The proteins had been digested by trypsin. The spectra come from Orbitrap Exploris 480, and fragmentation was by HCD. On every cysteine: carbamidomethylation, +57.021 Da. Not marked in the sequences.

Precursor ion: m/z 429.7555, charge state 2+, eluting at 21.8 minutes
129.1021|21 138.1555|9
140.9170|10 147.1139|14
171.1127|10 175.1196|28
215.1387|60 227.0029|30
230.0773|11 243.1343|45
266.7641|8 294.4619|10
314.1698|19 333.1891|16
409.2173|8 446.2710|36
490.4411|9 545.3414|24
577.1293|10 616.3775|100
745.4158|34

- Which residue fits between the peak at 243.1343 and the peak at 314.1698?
  The residue mass of alanine (A) is 71.0371, which matches the gap of 71.0355.

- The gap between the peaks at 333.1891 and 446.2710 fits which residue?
  That is a gap of 113.0819, so it matches leucine or isoleucine (L/I) (residue mass 113.0841).

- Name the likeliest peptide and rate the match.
  LEAVLASR [0.99]

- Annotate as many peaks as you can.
  - y_6, 616.3775
- a_2, 215.1387
- b_2, 243.1343
- y_4, 446.2710
- y_7, 745.4158
- y_1, 175.1196
- y_5, 545.3414
- b_3, 314.1698
- y_3, 333.1891
- AV internal, 171.1127

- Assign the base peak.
  m/z 616.3775 is due to y_6, that is, the last 6 residues (AVLASR), charge 1+.

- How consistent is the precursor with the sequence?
  Compared with the calculated m/z (429.7558), the error amounts to -0.7 ppm.

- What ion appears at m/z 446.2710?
  m/z 446.2710, ion y_4, the last 4 residues (LASR), charge 1+.

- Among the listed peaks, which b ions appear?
  b2 and b3.